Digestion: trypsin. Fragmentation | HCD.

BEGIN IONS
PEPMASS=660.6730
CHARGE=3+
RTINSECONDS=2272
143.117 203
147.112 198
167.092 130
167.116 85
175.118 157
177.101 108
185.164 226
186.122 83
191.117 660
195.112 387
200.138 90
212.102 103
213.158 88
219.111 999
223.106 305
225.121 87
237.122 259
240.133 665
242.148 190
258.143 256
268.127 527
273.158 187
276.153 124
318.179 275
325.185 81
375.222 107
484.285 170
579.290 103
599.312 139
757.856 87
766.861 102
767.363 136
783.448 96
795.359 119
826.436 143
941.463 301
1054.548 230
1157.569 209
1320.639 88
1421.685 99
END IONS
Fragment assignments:
y1 147.112
y2 276.153
y3 375.222
y10 1157.569
y10++ 579.290
y11 1320.639
y12 1421.685
b2 219.111
b3 318.179
y2-H2O 258.143
y13-NH3++ 766.861
a2 191.117
y13-NH3++ isotope 767.363
Top hit: FAVLQTYGDTTH[+57.0215]TLVEK
Confidence: 60%
Close rivals: FAVLQTYGD[+57.0215]TTHTLVEK, 5%
Observed mass: 1978.997 Da